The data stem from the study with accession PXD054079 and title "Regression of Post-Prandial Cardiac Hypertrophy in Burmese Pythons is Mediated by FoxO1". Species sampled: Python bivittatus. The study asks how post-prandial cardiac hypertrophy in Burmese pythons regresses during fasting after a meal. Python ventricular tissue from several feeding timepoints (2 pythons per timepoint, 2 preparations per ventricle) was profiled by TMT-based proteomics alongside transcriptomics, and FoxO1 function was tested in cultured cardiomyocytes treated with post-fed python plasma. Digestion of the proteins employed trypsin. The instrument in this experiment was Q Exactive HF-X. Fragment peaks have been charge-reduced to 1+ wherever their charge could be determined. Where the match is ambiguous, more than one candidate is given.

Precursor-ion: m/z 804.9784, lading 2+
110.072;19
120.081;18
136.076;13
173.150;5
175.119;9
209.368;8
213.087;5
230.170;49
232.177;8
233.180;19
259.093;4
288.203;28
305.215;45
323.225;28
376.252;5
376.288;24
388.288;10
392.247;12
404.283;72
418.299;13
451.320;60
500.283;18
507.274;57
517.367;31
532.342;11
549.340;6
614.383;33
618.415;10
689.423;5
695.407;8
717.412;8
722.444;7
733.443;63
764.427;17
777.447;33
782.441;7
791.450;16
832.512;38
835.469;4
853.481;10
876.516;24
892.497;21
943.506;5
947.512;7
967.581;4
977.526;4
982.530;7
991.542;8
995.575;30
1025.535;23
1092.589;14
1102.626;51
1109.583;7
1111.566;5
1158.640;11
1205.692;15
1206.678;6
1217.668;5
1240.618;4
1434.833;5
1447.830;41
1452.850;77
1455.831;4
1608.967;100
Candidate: [TMTpro]-VITDVYYK[TMTpro], near certain
PTMs: a TMTpro tag on the N-terminus and a TMTpro tag on K8; Protein match: TP53-binding protein 1 (TP53BP1, A0A9F5IT89); Residues: 878-885
Peak identities: 136.076 is imm(Y); 305.215 is cleaved tag; 376.288 is a1; 404.283 is b1; 451.320 is y1; 517.367 is b2; 614.383 is y2; 618.415 is b3; 733.443 is b4; 777.447 is y3; 832.512 is b5; 876.516 is y4; 967.581 is a6; 991.542 is y5; 995.575 is b6; 1092.589 is y6; 1158.640 is b7